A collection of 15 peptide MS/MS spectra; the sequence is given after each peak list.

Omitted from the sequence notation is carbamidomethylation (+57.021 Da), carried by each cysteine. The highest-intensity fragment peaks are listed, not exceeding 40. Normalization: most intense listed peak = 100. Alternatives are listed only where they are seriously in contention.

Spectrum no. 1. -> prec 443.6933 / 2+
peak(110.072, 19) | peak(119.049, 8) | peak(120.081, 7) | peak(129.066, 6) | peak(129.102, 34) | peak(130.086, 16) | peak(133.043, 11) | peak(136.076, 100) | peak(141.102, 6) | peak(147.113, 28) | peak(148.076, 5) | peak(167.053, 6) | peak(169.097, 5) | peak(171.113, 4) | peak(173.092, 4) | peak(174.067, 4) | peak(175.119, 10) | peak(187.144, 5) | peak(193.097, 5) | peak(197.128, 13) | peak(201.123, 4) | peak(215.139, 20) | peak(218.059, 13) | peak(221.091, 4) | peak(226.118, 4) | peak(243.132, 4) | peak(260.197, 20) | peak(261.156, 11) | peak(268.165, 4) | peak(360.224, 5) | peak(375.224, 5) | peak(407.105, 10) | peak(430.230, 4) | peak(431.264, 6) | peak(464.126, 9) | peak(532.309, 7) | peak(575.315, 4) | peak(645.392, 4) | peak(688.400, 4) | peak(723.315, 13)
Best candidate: YGCMDIK (prob. 0.98)
Precursor error: -0.5 ppm; Matched intensity: 60%
Peaks accounted for:
147.113  y1
260.197  y2
375.224  y3
723.315  y6
221.091  b2
129.102  y1-H2O
130.086  y1-NH3
193.097  a2
218.059  internal GC
407.105  internal CMD
464.126  internal GCMD
133.043  immonium C(cam)
136.076  immonium Y

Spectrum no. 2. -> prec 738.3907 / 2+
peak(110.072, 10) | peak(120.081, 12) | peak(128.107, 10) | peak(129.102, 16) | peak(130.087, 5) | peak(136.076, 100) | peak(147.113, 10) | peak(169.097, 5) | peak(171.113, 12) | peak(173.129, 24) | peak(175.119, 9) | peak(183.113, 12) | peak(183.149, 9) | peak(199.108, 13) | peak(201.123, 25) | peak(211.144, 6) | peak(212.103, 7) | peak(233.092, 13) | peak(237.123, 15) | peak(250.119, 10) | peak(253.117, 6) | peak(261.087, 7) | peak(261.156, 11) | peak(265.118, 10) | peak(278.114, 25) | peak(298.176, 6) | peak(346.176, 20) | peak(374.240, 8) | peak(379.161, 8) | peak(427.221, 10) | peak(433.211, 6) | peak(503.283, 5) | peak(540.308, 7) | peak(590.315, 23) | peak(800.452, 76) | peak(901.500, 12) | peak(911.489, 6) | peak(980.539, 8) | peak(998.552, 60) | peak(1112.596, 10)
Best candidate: VTYNPTPISELNK (prob. 0.99)
Precursor error: +0.1 ppm; Matched intensity: 86%
Peaks accounted for:
147.113  y1
261.156  y2
374.240  y3
503.283  y4
590.315  y5
800.452  y7
901.500  y8
998.552  y9
1112.596  y10
201.123  b2
129.102  y1-H2O
130.087  y1-NH3
980.539  y9-H2O
183.113  b2-H2O
346.176  b3-H2O
173.129  a2
171.113  internal PT-CO
183.149  internal PI-CO
199.108  internal PT
211.144  internal PI
212.103  internal NP
237.123  internal TY-CO
250.119  internal YN-CO
265.118  internal TY
278.114  internal YN
298.176  internal PIS
379.161  internal TYN
427.221  internal PISE
136.076  immonium Y

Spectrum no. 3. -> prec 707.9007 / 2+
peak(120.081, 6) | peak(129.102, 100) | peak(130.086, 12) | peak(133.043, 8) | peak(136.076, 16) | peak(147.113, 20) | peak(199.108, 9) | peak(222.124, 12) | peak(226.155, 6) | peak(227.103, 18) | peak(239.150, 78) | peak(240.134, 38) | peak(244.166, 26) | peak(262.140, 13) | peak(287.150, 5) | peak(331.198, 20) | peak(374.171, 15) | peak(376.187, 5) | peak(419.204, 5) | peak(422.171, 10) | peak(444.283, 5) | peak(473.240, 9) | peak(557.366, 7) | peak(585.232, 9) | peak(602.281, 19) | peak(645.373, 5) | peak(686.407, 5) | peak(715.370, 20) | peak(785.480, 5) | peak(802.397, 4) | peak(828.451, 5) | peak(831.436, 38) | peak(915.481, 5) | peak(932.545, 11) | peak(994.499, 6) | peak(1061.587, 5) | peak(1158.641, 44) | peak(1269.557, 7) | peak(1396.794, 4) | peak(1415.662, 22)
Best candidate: QKPEFVEIISPK (prob. 0.99)
Precursor error: +0.1 ppm; Matched intensity: 74%
Peaks accounted for:
147.113  y1
244.166  y2
331.198  y3
444.283  y4
557.366  y5
686.407  y6
785.480  y7
932.545  y8
1061.587  y9
1158.641  y10
129.102  y1-H2O
130.086  y1-NH3
226.155  y2-H2O
239.150  b2-H2O
240.134  b2-NH3
199.108  internal PE-CO
227.103  internal PE
374.171  internal PEF
376.187  internal EFV
473.240  internal PEFV
602.281  internal PEFVE
715.370  internal PEFVEI
120.081  immonium F

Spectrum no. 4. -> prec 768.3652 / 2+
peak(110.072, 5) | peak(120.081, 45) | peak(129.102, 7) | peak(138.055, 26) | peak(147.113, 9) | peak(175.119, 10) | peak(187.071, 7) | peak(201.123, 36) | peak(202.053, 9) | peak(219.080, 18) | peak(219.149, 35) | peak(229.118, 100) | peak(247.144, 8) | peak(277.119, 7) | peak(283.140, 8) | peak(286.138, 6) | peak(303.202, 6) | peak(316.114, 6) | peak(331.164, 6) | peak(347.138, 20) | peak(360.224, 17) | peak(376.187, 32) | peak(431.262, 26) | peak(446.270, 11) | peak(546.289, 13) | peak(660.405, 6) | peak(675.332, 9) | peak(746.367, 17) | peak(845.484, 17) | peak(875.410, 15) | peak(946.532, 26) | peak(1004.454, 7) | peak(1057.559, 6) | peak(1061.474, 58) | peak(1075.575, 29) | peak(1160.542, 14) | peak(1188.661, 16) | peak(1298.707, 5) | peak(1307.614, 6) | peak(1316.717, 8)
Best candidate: VEFVGEEAEDAGGVK (prob. 0.99)
Precursor error: +0.5 ppm; Matched intensity: 68%
Peaks accounted for:
147.113  y1
303.202  y3
360.224  y4
431.262  y5
546.289  y6
675.332  y7
746.367  y8
875.410  y9
1004.454  y10
1061.474  y11
1160.542  y12
1307.614  y13
229.118  b2
376.187  b3
129.102  y1-H2O
201.123  a2
187.071  internal GE
219.149  internal FV-CO
247.144  internal FV
277.119  internal EF
286.138  internal VGE
316.114  internal GEE
120.081  immonium F

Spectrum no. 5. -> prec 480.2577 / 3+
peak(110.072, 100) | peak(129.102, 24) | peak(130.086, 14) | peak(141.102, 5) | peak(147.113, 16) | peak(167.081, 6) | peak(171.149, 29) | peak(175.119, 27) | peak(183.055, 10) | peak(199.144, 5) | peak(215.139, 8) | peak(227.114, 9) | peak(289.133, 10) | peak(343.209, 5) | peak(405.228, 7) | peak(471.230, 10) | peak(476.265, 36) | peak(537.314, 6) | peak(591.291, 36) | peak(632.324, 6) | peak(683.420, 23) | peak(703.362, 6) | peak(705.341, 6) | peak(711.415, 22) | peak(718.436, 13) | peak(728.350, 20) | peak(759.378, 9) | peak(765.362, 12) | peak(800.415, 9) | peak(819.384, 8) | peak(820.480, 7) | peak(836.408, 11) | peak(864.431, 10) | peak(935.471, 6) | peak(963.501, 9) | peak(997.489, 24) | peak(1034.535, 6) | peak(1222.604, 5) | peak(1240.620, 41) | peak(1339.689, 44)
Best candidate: VVSRPTAHDAVMR (prob. 0.99)
Precursor error: +0.1 ppm; Matched intensity: 68%
Peaks accounted for:
175.119  y1
405.228  y3
476.265  y4
591.291  y5
728.350  y6
997.489  y9
1240.620  y11
1339.689  y12
199.144  b2
711.415  b7
963.501  b9
1034.535  b10
289.133  y2-NH3
1222.604  y11-H2O
171.149  a2
683.420  a7
343.209  internal VSR
110.072  immonium H

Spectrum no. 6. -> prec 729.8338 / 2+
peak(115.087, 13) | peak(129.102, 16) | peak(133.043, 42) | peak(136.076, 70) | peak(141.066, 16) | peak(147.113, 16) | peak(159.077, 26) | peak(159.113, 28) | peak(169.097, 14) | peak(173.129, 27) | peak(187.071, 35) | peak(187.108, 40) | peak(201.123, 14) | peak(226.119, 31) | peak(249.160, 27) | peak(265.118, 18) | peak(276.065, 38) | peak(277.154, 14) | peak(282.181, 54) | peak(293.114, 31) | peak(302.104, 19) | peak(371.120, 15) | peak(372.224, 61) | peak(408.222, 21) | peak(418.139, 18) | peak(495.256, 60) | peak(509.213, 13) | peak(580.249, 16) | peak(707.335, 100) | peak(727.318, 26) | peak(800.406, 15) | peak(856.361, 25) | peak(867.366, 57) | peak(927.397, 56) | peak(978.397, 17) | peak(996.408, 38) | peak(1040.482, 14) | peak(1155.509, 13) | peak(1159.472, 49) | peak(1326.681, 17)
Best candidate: VSIYECPDSGGFK (prob. 0.99)
Precursor error: +2.3 ppm; Matched intensity: 60%
Peaks accounted for:
147.113  y1
408.222  y4
495.256  y5
707.335  y7
867.366  y8
996.408  y9
1159.472  y10
187.108  b2
129.102  y1-H2O
277.154  y2-NH3
978.397  y9-H2O
169.097  b2-H2O
282.181  b3-H2O
159.113  a2
173.129  internal SI-CO
201.123  internal SI
265.118  internal YE-CO
293.114  internal YE
133.043  immonium C(cam)
136.076  immonium Y

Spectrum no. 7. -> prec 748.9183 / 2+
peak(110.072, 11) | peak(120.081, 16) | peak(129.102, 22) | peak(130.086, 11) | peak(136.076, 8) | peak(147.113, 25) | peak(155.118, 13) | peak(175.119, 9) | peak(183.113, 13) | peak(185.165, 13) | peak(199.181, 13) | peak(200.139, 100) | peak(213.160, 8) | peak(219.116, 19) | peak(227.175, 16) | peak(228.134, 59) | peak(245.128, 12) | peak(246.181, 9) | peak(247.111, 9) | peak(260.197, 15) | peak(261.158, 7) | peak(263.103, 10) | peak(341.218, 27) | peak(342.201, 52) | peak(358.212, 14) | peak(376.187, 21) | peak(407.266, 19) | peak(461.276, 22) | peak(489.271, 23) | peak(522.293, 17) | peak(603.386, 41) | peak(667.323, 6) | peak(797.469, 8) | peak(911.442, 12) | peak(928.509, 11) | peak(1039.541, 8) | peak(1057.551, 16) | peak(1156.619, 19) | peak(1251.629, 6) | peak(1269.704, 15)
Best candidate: NILVEMGHPFIVK (prob. 0.99)
Precursor error: -0.0 ppm; Matched intensity: 70%
Peaks accounted for:
147.113  y1
246.181  y2
603.386  y5
797.469  y7
928.509  y8
1057.551  y9
1156.619  y10
1269.704  y11
228.134  b2
341.218  b3
129.102  y1-H2O
130.086  y1-NH3
1039.541  y9-H2O
200.139  a2
185.165  internal LV-CO
199.181  internal IL-CO
213.160  internal LV
227.175  internal IL
245.128  internal PF
261.158  internal FI
342.201  internal LVE
358.212  internal PFI
110.072  immonium H
120.081  immonium F

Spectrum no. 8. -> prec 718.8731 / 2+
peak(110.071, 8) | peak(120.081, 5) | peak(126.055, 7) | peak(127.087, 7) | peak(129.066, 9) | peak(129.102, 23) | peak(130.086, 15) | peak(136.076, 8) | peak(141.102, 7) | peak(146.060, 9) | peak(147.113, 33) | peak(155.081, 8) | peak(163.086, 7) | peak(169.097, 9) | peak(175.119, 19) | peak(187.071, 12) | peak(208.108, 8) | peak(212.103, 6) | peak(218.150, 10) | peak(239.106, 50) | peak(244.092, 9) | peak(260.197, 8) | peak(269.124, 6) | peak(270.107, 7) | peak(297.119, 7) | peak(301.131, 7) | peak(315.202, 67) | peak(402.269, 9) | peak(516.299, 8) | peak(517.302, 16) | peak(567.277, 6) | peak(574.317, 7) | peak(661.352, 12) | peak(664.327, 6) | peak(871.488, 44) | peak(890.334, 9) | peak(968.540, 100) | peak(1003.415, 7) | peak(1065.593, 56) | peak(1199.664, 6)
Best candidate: AGEGGPPPLSGDAALK (prob. 0.99)
Precursor error: +0.7 ppm; Matched intensity: 59%
Peaks accounted for:
147.113  y1
260.197  y2
402.269  y4
517.302  y5
574.317  y6
661.352  y7
871.488  y9
968.540  y10
1065.593  y11
129.066  b2
129.102  y1-H2O
130.086  y1-NH3
297.119  b4-H2O
127.087  internal GP-CO
155.081  internal GP
187.071  internal GE
212.103  internal GGP
244.092  internal GEG
567.277  internal PPLSGD

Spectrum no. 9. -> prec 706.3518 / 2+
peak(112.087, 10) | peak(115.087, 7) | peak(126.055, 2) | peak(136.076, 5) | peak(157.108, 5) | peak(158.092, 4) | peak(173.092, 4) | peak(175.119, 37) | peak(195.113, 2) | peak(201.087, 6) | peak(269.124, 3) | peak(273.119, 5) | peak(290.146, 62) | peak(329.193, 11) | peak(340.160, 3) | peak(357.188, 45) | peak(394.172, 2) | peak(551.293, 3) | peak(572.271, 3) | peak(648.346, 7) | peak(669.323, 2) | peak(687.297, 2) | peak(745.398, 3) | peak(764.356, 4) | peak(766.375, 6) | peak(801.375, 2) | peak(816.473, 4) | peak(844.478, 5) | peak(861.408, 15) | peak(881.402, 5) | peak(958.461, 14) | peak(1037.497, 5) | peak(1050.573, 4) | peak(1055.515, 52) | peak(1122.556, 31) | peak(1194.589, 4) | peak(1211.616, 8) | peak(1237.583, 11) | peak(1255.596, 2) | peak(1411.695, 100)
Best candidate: AERPPPPVYDDR (prob. 0.99)
Precursor error: -0.1 ppm; Matched intensity: 92%
Peaks accounted for:
175.119  y1
290.146  y2
764.356  y6
861.408  y7
958.461  y8
1055.515  y9
1211.616  y10
201.087  b2
357.188  b3
551.293  b5
648.346  b6
745.398  b7
1122.556  b10
1237.583  b11
157.108  y1-H2O
158.092  y1-NH3
273.119  y2-NH3
1037.497  y9-H2O
1194.589  y10-NH3
340.160  b3-NH3
173.092  a2
329.193  a3
1411.695  parent
195.113  internal PP
572.271  internal PPVYD
669.323  internal PPPVYD
687.297  internal PPVYDD
112.087  immonium R-NH3
136.076  immonium Y

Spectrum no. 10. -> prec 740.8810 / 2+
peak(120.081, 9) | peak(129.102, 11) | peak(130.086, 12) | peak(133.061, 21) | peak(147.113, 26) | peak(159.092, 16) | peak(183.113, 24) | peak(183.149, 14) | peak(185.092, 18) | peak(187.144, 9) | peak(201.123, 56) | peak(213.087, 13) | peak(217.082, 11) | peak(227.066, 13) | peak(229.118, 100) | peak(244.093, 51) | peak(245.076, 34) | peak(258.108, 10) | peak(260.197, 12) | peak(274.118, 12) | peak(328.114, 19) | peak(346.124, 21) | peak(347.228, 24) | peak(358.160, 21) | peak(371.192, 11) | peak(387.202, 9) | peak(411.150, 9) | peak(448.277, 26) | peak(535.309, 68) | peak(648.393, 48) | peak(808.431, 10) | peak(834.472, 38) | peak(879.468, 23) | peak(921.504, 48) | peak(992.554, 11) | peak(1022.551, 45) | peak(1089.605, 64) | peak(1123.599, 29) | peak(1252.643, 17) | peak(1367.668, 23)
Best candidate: IDETTSWLSTSIK (prob. 0.99)
Precursor error: +1.2 ppm; Matched intensity: 71%
Peaks accounted for:
147.113  y1
260.197  y2
347.228  y3
448.277  y4
535.309  y5
648.393  y6
834.472  y7
921.504  y8
1022.551  y9
1123.599  y10
1252.643  y11
1367.668  y12
229.118  b2
358.160  b3
129.102  y1-H2O
130.086  y1-NH3
201.123  a2
217.082  internal DE-CO
227.066  internal DE-H2O
245.076  internal DE
274.118  internal SW
328.114  internal DET-H2O
346.124  internal DET
387.202  internal SWL
159.092  immonium W

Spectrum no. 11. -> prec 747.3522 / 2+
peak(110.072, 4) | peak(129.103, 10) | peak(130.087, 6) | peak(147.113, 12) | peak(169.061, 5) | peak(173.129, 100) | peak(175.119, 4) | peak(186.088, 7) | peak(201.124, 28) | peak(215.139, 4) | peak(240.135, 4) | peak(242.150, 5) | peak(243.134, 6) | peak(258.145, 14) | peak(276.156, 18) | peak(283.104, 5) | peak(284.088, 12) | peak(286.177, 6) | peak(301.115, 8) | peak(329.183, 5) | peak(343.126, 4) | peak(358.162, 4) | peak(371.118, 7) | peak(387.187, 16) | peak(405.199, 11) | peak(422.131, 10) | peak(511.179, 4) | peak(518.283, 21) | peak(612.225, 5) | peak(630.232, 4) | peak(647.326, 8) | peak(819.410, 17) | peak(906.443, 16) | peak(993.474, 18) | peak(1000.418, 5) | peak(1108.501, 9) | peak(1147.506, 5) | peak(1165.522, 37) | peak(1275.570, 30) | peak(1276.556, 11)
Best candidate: SLQGDSSATELEEK (prob. 0.99)
Precursor error: +0.4 ppm; Matched intensity: 83%
Peaks accounted for:
147.113  y1
276.156  y2
405.199  y3
518.283  y4
647.326  y5
819.410  y7
906.443  y8
993.474  y9
1108.501  y10
1165.522  y11
201.124  b2
329.183  b3
129.103  y1-H2O
130.087  y1-NH3
258.145  y2-H2O
387.187  y3-H2O
1147.506  y11-H2O
1275.570  y12-H2O
1276.556  y12-NH3
173.129  a2
186.088  internal QG
215.139  internal EL-CO
242.150  internal LQ
243.134  internal EL
301.115  internal QGD

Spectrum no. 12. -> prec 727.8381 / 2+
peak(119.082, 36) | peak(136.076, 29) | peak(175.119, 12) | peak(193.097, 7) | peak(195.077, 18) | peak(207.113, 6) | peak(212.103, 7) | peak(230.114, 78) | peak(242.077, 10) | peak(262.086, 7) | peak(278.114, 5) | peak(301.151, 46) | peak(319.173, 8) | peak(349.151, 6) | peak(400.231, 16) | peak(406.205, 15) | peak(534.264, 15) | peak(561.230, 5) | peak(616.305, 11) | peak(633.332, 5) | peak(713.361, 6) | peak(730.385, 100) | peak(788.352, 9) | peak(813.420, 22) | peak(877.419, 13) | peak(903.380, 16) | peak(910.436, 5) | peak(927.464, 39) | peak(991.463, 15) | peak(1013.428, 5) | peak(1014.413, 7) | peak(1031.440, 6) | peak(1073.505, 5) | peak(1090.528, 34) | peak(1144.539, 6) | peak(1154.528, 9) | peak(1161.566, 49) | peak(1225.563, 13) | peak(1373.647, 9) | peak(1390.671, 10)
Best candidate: TQAYNM[Oxidation]PVQSGSR (prob. 0.99)
Precursor error: -0.2 ppm; Matched intensity: 76%
Peaks accounted for:
175.119  y1
319.173  y3
406.205  y4
534.264  y5
633.332  y6
730.385  y7
877.419  y8
991.463  y9
1154.528  y10
1225.563  y11
230.114  b2
301.151  b3
616.305  y6-NH3
713.361  y7-NH3
813.420  y8-CH4SO
927.464  y9-CH4SO
1090.528  y10-CH4SO
1161.566  y11-CH4SO
212.103  b2-H2O
561.230  b5-NH3
262.086  internal NM[Oxidation]
278.114  internal YN
349.151  internal AYN
136.076  immonium Y

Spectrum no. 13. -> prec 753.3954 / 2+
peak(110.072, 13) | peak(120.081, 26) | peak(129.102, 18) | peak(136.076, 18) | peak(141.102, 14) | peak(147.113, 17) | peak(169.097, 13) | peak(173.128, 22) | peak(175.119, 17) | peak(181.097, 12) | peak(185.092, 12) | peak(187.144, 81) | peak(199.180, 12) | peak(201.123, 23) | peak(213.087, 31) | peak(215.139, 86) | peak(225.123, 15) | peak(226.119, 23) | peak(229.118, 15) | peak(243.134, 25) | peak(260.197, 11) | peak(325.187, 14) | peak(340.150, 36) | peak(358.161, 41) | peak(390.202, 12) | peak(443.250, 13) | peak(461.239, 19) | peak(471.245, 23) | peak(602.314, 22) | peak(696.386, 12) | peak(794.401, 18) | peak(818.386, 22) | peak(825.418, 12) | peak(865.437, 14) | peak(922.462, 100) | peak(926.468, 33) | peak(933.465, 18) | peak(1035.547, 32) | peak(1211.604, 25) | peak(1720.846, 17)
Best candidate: ELDLIGAFTNGDIK (prob. 0.99)
Precursor error: -0.7 ppm; Matched intensity: 52%
Peaks accounted for:
147.113  y1
260.197  y2
794.401  y7
865.437  y8
922.462  y9
1035.547  y10
243.134  b2
358.161  b3
471.245  b4
129.102  y1-H2O
225.123  b2-H2O
340.150  b3-H2O
215.139  a2
443.250  a4
201.123  internal LD-CO
229.118  internal LD
120.081  immonium F

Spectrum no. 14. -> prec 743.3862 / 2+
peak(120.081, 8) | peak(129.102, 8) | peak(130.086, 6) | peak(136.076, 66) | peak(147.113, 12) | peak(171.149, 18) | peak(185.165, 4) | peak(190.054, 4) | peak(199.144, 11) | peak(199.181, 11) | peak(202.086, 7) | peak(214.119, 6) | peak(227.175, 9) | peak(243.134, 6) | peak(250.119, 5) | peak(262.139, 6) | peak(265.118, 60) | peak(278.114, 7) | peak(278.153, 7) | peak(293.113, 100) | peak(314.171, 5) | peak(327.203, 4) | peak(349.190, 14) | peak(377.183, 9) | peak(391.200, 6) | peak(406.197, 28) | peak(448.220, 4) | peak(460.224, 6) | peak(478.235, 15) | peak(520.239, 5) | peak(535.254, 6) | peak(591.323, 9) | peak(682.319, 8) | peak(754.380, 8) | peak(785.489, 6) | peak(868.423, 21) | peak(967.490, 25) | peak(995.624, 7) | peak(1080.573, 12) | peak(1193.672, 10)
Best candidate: YELLVNYIEAMK (prob. 0.99)
Precursor error: -0.4 ppm; Matched intensity: 82%
Peaks accounted for:
147.113  y1
278.153  y2
349.190  y3
478.235  y4
591.323  y5
754.380  y6
868.423  y7
967.490  y8
1080.573  y9
293.113  b2
406.197  b3
129.102  y1-H2O
130.086  y1-NH3
460.224  y4-H2O
265.118  a2
199.181  internal LL-CO
214.119  internal VN
227.175  internal LL
243.134  internal EL
250.119  internal NY-CO
278.114  internal NY
314.171  internal IEA
327.203  internal LVN
377.183  internal VNY
391.200  internal NYI
520.239  internal NYIE
136.076  immonium Y

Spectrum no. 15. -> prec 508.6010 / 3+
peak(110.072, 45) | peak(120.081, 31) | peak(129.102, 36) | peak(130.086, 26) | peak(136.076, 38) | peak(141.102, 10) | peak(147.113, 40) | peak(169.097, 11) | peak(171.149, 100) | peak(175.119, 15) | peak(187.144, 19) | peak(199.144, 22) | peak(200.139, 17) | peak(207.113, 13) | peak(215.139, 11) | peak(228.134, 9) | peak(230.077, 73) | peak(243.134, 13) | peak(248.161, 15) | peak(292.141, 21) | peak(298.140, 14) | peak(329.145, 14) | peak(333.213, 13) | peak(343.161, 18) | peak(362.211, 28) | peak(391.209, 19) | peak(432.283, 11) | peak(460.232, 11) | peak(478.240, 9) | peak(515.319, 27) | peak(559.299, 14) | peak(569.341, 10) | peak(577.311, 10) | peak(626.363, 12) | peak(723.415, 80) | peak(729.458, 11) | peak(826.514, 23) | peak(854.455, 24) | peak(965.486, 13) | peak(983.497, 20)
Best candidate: VVDNIEMPGHVSVK (prob. 0.99)
Precursor error: -0.1 ppm; Matched intensity: 73%
Peaks accounted for:
147.113  y1
333.213  y3
432.283  y4
569.341  y5
626.363  y6
723.415  y7
362.211  y7++
854.455  y8
983.497  y9
199.144  b2
129.102  y1-H2O
130.086  y1-NH3
965.486  y9-H2O
171.149  a2
200.139  internal NI-CO
215.139  internal IE-CO
228.134  internal NI
230.077  internal DN
243.134  internal IE
292.141  internal PGH
329.145  internal VDN
343.161  internal DNI
391.209  internal PGHV
478.240  internal PGHVS
577.311  internal PGHVSV
110.072  immonium H

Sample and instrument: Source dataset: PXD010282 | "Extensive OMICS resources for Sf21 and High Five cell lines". The study covers Spodoptera frugiperda and Trichoplusia ni. Enzyme used for proteolysis: trypsin. Processing: isotope clusters collapsed and converted to charge 1; other peaks left as measured.